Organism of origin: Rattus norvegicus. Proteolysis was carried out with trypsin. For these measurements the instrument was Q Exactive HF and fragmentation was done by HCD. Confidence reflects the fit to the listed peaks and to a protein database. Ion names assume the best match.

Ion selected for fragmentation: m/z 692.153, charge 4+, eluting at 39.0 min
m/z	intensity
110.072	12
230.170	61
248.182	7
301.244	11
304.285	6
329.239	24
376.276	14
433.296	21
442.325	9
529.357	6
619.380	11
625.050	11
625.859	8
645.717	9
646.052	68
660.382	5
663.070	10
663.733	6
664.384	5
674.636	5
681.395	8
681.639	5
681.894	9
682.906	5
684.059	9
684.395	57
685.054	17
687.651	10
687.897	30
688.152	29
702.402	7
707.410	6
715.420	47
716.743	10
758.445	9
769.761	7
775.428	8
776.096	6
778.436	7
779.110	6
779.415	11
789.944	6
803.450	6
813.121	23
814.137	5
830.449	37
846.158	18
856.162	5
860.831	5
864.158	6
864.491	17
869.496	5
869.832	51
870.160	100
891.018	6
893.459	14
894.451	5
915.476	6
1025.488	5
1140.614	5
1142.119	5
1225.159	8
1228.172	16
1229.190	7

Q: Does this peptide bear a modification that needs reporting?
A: Yes, as follows: a TMT 6/10/11-plex tag on the N-terminus, a TMT 6/10/11-plex tag on K7, a TMT 6/10/11-plex tag on K11, carbamidomethylation on C13 and a TMT 6/10/11-plex tag on K16.

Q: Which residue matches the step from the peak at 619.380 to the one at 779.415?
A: The match is cysteine (C) with carbamidomethylation: gap 160.035, residue mass 160.031.

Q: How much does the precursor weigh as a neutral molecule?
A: 2764.583 Da, i.e. (m/z − 1.00728) × 4.

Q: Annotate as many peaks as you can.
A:
* 376.276 = y1 +K[TMT6plex]
* 433.296 = y2 +G
* 619.380 = y3 +W
* 779.415 = y4 +C[Carbamidomethyl]
* 893.459 = y5 +N
* 625.859 = y6(2+) +K[TMT6plex]
* 789.944 = y9(2+) +TNI
* 646.052 = y10(3+) +K[TMT6plex]
* 684.395 = y11(3+) +D
* 775.428 = y14(3+) +SAD
* 813.121 = y15(3+) +L
* 329.239 = b1 +[TMT6plex]-V
* 442.325 = b2 +L
* 529.357 = b3 +S
* 715.420 = b5 +AD
* 830.449 = b6 +D
* 758.445 = b10(2+)
* 625.050 = b11(3+) +K[TMT6plex]
* 663.070 = b12(3+) +N
* 778.436 = b14(3+) +C[Carbamidomethyl]W
* 301.244 = a1
* 687.651 = precursor-H2O(4+)
* 687.897 = precursor-NH3(4+)
* 230.170 = intact tag
* 688.152 = precursor-NH3(4+) 13C

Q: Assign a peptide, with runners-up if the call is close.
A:
  [TMT6plex]-VLSADDK[TMT6plex]TNIK[TMT6plex]NC[Carbamidomethyl]WGK[TMT6plex]	99%

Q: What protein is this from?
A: Hemoglobin subunit alpha-1/2 (Hba1, P01946), residues 2 to 17 (shared; other genes: 1).